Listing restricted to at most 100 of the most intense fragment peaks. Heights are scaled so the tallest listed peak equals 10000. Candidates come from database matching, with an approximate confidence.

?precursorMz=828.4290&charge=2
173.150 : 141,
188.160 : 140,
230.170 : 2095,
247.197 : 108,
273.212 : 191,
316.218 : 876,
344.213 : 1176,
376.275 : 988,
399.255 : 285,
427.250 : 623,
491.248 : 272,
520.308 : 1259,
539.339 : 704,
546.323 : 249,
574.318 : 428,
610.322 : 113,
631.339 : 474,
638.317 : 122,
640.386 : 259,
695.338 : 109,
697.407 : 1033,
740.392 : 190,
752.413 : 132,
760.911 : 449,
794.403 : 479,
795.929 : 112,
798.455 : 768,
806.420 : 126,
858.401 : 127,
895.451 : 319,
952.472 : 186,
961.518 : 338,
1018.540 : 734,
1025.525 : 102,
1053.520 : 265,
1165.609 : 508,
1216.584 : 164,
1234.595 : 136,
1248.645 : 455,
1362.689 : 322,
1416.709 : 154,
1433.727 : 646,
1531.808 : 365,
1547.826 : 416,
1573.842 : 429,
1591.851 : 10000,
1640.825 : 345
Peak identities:
ion	m/z
y1	376.275
y2	539.339
y3	640.386
y4	697.407
y5	798.455
y6	961.518
y7	1018.540
y8	1165.609
b1	344.213
b2	491.248
b3	638.317
b4	695.338
b5	858.401
y9-CH4SO	1248.645
b2-CH4SO	427.250
b3-CH4SO	574.318
b4-CH4SO	631.339
b5-CH4SO	794.403
b6-CH4SO	895.451
b7-CH4SO	952.472
b8-CH4SO	1053.520
b9-CH4SO	1216.584
a1	316.218
a3	610.322
intact tag	230.170
Leading candidate: (+229.16)-NM(+15.99)FGYTGTYK(+229.16) (almost certain)
Bonds covered: 9 of 9 | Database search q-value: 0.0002 | Precursor neutral mass: 1654.843 Da

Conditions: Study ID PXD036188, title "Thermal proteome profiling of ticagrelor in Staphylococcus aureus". The sample was prepared from Staphylococcus aureus. Conditions of this sample: tmt mix: ticagrelor doses and temperatures (2D thermal proteome profiling). Proteins were proteolysed with trypsin. The spectra were recorded on Q Exactive.